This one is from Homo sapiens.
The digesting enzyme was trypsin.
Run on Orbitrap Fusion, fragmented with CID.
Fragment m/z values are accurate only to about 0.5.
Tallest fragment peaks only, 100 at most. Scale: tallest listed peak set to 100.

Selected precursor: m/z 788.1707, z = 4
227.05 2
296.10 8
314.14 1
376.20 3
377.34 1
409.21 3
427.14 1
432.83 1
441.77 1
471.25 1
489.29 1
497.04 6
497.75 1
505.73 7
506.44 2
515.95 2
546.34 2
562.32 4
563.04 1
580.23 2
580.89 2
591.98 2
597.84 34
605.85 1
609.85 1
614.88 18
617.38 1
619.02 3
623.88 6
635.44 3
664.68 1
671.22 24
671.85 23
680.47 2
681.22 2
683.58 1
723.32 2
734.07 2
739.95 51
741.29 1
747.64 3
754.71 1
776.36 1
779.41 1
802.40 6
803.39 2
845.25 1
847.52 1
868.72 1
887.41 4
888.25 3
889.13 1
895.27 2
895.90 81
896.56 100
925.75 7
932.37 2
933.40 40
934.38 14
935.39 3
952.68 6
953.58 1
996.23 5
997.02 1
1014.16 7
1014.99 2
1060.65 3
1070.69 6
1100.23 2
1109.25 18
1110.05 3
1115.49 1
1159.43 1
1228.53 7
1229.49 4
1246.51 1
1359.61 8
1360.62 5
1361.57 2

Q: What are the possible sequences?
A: [+229.1629]-AVASEDMPESLPEAEQLLQQHAGIK[+229.1629]
Confidence: 0.99

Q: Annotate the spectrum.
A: y1 376.20; y7^2 505.73; y8^2 562.32; y14^3 597.84; b10-H2O^2 614.88; y9^2 619.02; y15^3 635.44; y18^3 739.95; y11^2 747.64; b6 802.40; b6 iso1 803.39; y14^2 895.90; b7 933.40; b7 iso1 934.38; y15^2 952.68; y16^2 996.23; b17^2 1014.16; y17^2 1060.65; b18^2 1070.69; y18^2 1109.25; b10-H2O 1228.53; b10-H2O iso1 1229.49; b11 1359.61; b11 iso1 1360.62

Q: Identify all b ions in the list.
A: b6, b7, b11, b17 and b18.

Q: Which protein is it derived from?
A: Spectrin beta chain, erythrocytic (SPTB, P11277), residues 1083 to 1107.

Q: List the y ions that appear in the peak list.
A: y1, y7, y8, y9, y11, y14, y15, y16, y17 and y18.

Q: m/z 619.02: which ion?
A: Assignment for m/z 619.02: y9^2, i.e. the last 9 residues (LLQQHAGIK), charge 2+.